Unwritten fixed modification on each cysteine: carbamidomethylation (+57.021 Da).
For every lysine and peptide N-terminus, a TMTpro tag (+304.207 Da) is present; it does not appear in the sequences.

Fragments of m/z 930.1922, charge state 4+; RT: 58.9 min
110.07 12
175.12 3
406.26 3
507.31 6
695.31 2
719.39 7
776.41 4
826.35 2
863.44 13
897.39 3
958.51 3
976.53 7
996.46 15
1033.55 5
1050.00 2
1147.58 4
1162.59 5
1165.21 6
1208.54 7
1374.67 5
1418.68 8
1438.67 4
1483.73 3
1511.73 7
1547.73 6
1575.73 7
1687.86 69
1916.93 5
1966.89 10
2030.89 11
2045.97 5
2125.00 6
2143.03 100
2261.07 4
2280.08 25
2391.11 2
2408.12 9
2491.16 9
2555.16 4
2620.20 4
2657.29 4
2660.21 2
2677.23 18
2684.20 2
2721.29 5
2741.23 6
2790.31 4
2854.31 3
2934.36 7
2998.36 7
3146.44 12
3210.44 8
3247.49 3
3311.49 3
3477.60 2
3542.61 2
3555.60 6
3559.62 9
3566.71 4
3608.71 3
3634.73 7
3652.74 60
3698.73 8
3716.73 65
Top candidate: TTPDGSIGEM[Oxidation]EHPENDLRPLPDVAMTGTCTR (near certain)
Mass error: -0.2 ppm
Intensity explained: 56%
Backbone bonds with an ion: 20 of 30
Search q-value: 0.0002
From protein: Protocadherin 1 (Pcdh1, A0A8I5XVV3)
Taxon: Rattus norvegicus
Measured neutral mass: 3716.740 Da
Annotated peaks: {"110.07": "imm(H)", "175.12": "y1", "406.26": "b1", "507.31": "b2", "695.31": "y6", "719.39": "b4", "776.41": "b5", "826.35": "y7", "863.44": "b6", "897.39": "y8", "958.51": "b7-H2O", "976.53": "b7", "996.46": "y9", "1033.55": "b8", "1162.59": "b9", "1208.54": "y11", "1374.67": "b11-CH4SO", "1418.68": "y13", "1438.67": "b11", "1511.73": "b12-CH4SO", "1547.73": "a12", "1575.73": "b12", "1687.86": "y15", "1916.93": "y17", "1966.89": "b16-CH4SO", "2030.89": "b16", "2045.97": "y18", "2125.00": "y19-H2O", "2143.03": "y19", "2280.08": "y20", "2391.11": "y21-H2O"}

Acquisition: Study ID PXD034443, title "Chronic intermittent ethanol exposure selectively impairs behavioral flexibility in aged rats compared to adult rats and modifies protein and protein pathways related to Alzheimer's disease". The sample material stems from Rattus norvegicus. Sample details: material: hippocampus; time: aged (70 weeks old at start); tmt mix: ethanol gavage and water gavage rats; fraction: 11. The digestion used trypsin. Acquisition instrument: Q Exactive HF.